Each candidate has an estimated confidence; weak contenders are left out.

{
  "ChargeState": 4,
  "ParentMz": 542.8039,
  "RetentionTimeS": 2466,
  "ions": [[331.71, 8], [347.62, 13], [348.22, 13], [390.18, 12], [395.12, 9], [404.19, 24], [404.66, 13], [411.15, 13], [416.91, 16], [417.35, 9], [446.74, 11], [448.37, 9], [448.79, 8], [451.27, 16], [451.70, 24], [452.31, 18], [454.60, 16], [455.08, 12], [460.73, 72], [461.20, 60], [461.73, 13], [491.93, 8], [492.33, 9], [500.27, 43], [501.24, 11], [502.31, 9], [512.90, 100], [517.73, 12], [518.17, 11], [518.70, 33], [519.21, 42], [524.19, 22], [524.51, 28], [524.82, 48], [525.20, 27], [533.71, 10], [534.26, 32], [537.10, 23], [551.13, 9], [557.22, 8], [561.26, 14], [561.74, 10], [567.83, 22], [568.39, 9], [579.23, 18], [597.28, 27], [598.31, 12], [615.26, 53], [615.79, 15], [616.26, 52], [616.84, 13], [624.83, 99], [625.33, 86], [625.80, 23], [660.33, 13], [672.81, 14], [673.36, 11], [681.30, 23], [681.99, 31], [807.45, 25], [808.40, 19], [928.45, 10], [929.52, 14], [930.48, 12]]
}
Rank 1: SVHSSVPLLNSK(+304.21)DPIDR
Estimated confidence: high
Formula: C88[13C]7H159N25[15N]2O30
Theoretical neutral mass: 2167.1922 Da
Error: -2.6 ppm
Backbone bonds with an ion: 8 of 16
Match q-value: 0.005
Protein match: Acetyl-CoA carboxylase 1 (ACACA, Q13085)
Residues: 1905-1921
Species: Homo sapiens
Order taken from the database: S1-S4, S5-V6, P7-L8, P14-R17
Fragment ions: {"b8²⁺": 404.19, "b4": 411.15, "b9²⁺": 460.73, "y4": 500.27, "y4 iso1": 501.24, "b10²⁺": 517.73, "b11²⁺": 561.26, "b6-H2O": 579.23, "b6": 597.28, "b6 iso1": 598.31, "y5": 615.26, "y8²⁺": 624.83, "y9²⁺": 681.30, "b8": 807.45}

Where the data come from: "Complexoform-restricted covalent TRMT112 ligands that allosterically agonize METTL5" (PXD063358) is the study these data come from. Sample from Homo sapiens. Sample conditions: strain: Ramos; material: cells; extract: streptavidin enrichment of probe-labelled proteins (protein-directed ABPP); method: TMT multiplex, MS3, Orbitrap; multiplexed conditions: DMSO or competitors FWG-1A, FWG-1B, FWG-2A, FWG-2B (50 µM, 3 h) followed by alkyne probes FWG-3A, FWG-3B, FWG-4A, FWG-4B (10 µM, 1 h); fraction: 07. The digest was prepared with trypsin. Fragmentation = CID. Fragments were measured at unit resolution, so match them within 0.5 m/z.